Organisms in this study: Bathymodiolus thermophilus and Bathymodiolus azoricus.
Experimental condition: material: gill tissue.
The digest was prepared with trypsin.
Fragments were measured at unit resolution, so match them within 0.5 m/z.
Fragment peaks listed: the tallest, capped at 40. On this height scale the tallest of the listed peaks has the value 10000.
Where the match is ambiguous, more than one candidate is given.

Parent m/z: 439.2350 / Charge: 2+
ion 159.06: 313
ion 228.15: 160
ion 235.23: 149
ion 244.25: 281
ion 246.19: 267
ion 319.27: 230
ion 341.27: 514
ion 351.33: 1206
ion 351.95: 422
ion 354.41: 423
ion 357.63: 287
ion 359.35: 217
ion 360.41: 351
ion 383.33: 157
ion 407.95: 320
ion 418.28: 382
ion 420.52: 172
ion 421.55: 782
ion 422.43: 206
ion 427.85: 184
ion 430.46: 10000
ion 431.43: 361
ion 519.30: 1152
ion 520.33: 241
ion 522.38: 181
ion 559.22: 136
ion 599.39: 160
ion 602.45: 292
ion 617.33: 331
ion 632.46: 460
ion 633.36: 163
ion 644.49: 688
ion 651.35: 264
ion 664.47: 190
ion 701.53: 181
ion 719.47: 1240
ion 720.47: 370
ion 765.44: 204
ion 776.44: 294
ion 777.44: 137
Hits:
1. TGSLTVGDK [99%]
Modified residues: none
Formula: C36H64N10O15
Theoretical neutral mass: 876.4553 Da
Bond coverage: 6 of 8
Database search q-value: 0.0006
Precursor neutral mass: 876.455 Da
Residues the ladder does not order: G7-K9
Peak identities: 319.27 is y3; 418.28 is y4; 519.30 is y5; 632.46 is y6; 719.47 is y7; 360.41 is y7^2; 776.44 is y8; 159.06 is b2; 246.19 is b3; 359.35 is b4; 244.25 is y2-H2O; 351.33 is y7-H2O^2; 228.15 is b3-H2O; 341.27 is b4-H2O; 430.46 is precursor-H2O^2; 520.33 is y5+i; 633.36 is y6+i; 720.47 is y7+i; 777.44 is y8+i